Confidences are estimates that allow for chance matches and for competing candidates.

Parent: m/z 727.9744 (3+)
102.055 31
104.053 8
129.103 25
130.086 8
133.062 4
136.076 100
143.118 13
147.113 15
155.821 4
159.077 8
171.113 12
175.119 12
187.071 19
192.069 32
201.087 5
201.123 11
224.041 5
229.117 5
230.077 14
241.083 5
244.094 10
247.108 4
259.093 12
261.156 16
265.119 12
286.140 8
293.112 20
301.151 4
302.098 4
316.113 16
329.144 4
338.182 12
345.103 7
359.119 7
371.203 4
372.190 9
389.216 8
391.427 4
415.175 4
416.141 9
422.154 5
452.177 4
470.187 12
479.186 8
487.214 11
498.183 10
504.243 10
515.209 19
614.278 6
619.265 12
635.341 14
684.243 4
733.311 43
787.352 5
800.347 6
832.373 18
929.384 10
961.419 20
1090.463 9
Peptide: ADDNVVDAEYEEVNDDQNK, probability 99%
Calculated mass: 2180.8982 Da | Precursor mass error: +1.5 ppm | Intensity explained: 78% | Bond coverage: 16 of 18 | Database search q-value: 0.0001 | Protein match: Chaperone protein DnaK (dnaK, P17820) | Protein positions: 592-610 | Organism: Bacillus subtilis | Observed mass: 2180.901 Da | Order not shown by the fragments: A1-D2, D7-A8
Ions assigned: {"y1": 147.113, "y2": 261.156, "y3": 389.216, "y4": 504.243, "y5": 619.265, "y6": 733.311, "y7": 832.373, "y8": 961.419, "y9": 1090.463, "b2": 187.071, "b3": 302.098, "b4": 416.141, "b5": 515.209, "b6": 614.278, "b8": 800.347, "b9": 929.384, "y1-H2O": 129.103, "y1-NH3": 130.086, "y3-H2O": 371.203, "y3-NH3": 372.190, "y4-NH3": 487.214, "b5-NH3": 498.183, "a2": 159.077, "internal AE": 201.087, "internal EV-CO": 201.123, "internal EV": 229.117, "internal DN": 230.077, "internal EE-H2O": 241.083, "internal DQ": 244.094, "internal EE": 259.093, "internal EY-CO": 265.119, "internal VDA": 286.140, "internal EY": 293.112, "internal DAE": 316.113, "internal DNV": 329.144, "internal DDN": 345.103, "internal DDQ": 359.119, "internal EYE": 422.154, "Imm-E": 102.055, "Imm-Y": 136.076}

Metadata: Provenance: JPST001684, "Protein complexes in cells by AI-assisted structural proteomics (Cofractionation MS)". The biological source of the sample is Bacillus subtilis subsp. subtilis str. 168. Conditions of this sample: strain: 168. The protein sample was treated with trypsin for digestion. Mass spectrometer used: Q Exactive.